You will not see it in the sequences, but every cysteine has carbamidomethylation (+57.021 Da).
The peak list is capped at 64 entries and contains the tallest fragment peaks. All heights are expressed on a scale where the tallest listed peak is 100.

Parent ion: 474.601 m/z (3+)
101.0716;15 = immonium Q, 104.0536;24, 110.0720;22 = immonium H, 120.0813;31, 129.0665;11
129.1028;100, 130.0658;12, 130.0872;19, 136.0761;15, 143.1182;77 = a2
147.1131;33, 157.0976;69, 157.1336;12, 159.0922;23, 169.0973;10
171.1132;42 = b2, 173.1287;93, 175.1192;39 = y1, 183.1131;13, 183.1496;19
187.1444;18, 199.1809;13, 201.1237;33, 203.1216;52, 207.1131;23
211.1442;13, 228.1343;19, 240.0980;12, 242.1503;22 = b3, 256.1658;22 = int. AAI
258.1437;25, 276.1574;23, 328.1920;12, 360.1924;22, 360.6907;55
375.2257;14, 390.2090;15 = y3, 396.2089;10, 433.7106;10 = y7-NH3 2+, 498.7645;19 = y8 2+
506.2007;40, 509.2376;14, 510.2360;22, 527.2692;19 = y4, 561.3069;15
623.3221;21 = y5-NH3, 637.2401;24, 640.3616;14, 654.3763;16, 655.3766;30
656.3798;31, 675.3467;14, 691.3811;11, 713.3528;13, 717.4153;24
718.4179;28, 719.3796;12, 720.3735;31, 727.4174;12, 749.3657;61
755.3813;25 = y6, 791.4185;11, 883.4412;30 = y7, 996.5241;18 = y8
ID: AVAAIIQDIHSQR
Probability correct: 0.99
Formula: C61H104N20O19
Theoretical neutral mass: 1420.7787 Da
Matched intensity: 24%
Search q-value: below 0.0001
Protein's organism: Homo sapiens
Residues the ladder does not order: A1-V2, A4-I5, D8-I9, S11-Q12

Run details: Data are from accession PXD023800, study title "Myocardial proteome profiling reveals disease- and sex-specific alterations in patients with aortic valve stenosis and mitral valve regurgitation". Material from Homo sapiens was analysed. Sample conditions: run type: pooled QC; method: Q Exactive HF-X, label-free data-dependent acquisition, unfractionated. Protease: trypsin. Which fragmentation method? HCD.